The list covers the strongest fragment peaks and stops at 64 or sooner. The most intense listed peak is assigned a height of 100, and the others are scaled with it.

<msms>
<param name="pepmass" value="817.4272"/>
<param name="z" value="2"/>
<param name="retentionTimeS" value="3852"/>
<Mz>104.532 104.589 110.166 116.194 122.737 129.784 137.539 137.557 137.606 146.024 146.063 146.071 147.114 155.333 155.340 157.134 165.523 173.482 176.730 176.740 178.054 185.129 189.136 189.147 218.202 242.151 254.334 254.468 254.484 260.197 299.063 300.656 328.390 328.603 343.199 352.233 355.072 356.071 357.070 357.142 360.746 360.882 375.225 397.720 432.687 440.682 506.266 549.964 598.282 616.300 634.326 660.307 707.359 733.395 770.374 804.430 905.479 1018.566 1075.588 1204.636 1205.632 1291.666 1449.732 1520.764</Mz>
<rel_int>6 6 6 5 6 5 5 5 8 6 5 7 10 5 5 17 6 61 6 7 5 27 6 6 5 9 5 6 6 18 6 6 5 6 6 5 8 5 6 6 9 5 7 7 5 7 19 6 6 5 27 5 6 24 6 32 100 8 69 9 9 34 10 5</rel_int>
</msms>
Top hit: IAGTSEGITAVQMDIK [99%]
Calculated monoisotopic mass: 1632.8393 Da; Precursor error: +0.4 ppm; Backbone bonds with an ion: 15 of 15; Protein's organism: Nitratidesulfovibrio vulgaris; Residues whose order the peaks leave open: none
Explained peaks: 147.114 (y1), 157.134 (a2), 185.129 (b2), 242.151 (b3), 260.197 (y2), 343.199 (b4), 375.225 (y3), 506.266 (y4), 598.282 (b7-H2O), 616.300 (b7), 634.326 (y5), 733.395 (y6), 804.430 (y7), 905.479 (y8), 1018.566 (y9), 1075.588 (y10), 1204.636 (y11), 1205.632 (y11 13C), 1291.666 (y12), 1449.732 (y14), 1520.764 (y15)

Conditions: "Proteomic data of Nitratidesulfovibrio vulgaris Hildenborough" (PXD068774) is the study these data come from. Organism of origin: Nitratidesulfovibrio vulgaris str. Hildenborough. Recorded for this sample: strain: Hildenborough DSM 644; material: whole cell pellet; treatment: no sulfamethoxazole; dose: 0 µM; medium: hydrogen, acetate, sulfate; time: day 31, late stationary phase; extract: tryptic digest of crude extract. Digest: trypsin. The spectra come from Orbitrap Fusion, and fragmentation was by HCD.